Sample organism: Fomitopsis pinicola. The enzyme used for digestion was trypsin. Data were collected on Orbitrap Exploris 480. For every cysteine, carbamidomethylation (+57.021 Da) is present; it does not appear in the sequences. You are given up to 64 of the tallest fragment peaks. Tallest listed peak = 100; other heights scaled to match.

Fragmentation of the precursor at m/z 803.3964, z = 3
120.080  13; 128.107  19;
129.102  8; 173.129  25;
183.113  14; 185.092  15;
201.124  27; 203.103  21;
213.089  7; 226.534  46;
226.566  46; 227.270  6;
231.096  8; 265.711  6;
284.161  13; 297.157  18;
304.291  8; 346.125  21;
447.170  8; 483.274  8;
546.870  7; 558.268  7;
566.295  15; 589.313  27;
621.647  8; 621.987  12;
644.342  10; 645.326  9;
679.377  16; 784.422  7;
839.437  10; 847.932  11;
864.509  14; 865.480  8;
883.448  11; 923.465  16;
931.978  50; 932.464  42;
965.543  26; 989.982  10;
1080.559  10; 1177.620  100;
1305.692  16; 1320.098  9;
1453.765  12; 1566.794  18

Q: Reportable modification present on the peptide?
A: Negative.

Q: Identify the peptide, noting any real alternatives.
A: VTTEDPAQNFQPDTGKIEVYR
Estimated probability: 0.99
Could also be: none close

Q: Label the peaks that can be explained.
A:
1177.620 y10
931.978 y16^2+
589.313 y10^2+
201.124 b2
965.543 y8
173.129 a2
203.103 int(TT)
346.125 int(TED)
297.157 int(PAQ)
1566.794 y13
679.377 y5
1305.692 y11
923.465 y16-NH3^2+
185.092 int(DP-CO)
566.295 y4
183.113 b2-H2O
284.161 b3-H2O
120.080 imm. F
883.448 y15^2+
847.932 y14^2+
644.342 y11-H2O^2+
1080.559 y9
231.096 int(TE)
447.170 int(TTED)
483.274 y8^2+
213.089 int(DP)
558.268 int(PAQNF)